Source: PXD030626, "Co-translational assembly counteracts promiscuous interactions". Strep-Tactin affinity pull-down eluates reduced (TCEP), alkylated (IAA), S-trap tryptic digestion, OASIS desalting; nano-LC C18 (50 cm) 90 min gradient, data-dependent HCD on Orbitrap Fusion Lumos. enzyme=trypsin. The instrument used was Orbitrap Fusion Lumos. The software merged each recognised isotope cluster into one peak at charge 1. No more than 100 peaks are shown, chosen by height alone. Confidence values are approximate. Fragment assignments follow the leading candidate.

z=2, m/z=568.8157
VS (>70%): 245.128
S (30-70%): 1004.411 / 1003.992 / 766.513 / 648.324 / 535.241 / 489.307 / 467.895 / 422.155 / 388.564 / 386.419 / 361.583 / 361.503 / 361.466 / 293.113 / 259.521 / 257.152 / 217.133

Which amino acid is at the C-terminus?
L/I = leucine or isoleucine.

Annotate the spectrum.
489.307 y4, 293.113 b2, 422.155 b3, 648.324 b5, 535.241 b4

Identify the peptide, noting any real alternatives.
YEELIPFLL
ID confidence: confident, 99%

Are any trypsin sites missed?
Missed cleavages: none.